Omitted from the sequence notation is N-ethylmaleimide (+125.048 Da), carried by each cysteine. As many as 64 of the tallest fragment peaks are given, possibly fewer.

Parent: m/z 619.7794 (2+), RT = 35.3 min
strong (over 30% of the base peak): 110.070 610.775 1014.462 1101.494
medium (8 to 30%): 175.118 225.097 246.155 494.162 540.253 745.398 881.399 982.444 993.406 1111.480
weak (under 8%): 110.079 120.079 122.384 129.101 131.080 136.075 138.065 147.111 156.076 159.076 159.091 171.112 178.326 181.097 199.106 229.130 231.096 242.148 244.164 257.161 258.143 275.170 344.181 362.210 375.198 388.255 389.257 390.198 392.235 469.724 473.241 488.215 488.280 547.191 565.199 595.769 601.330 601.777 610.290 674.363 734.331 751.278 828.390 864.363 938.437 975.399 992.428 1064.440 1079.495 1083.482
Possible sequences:
#1 HSN(-17.03)GDAWLEAR (fair)
Neutral mass: 1237.544 Da
Assignments: imm. H 110.070, imm. W 159.091, y1 175.118, b2 225.097, y2-17 229.130, y2 246.155, y3 375.198, y4 488.280, b5 494.162, b6-18 547.191, b6 565.199, parent-18^2+ 610.775, y5 674.363, y6 745.398, b7 751.278, b8 864.363, b9-18 975.399, b9 993.406, y9 1014.462, b10 1064.440, y10-18 1083.482, y10 1101.494

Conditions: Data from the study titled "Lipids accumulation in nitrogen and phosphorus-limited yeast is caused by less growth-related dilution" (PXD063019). Organisms in this study: Yarrowia lipolytica and Rhodotorula toruloides. Conditions of this sample: strain: IFO0880; material: cells; method: label-free data-dependent acquisition, Orbitrap Fusion Lumos. Enzyme: trypsin. The method of fragmentation was HCD.